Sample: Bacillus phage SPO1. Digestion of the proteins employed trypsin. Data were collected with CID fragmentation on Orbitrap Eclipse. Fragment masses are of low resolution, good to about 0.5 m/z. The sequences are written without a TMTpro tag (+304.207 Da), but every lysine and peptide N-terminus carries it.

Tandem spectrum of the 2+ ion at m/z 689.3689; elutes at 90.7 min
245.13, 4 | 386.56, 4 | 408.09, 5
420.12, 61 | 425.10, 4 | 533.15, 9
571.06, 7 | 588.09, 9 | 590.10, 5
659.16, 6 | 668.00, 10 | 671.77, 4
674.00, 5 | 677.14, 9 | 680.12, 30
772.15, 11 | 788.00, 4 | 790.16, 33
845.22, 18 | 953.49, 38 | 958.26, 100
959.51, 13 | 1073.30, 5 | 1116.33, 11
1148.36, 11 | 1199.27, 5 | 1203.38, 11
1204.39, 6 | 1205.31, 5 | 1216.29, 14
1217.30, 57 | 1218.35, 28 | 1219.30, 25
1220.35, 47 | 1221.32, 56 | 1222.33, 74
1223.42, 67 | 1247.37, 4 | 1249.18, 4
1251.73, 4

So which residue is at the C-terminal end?
R, that is, arginine.

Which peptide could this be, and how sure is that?
DLGSIYYSR (confident)

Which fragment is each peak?
408.09,y3-NH3
420.12,b1
425.10,y3
533.15,b2
571.06,y4-NH3
588.09,y4
590.10,b3
659.16,b4-H2O
677.14,b4
680.12,precursor-H2O^2+
772.15,b5-H2O
790.16,b5
845.22,y7
953.49,b6
958.26,y8
1116.33,b7
1203.38,b8
1204.39,b8 isotope

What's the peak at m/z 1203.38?
The identity of the m/z 1203.38 peak is b8: the first 8 residues (DLGSIYYS), charge 1+.

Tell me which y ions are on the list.
y3, y4, y7 and y8.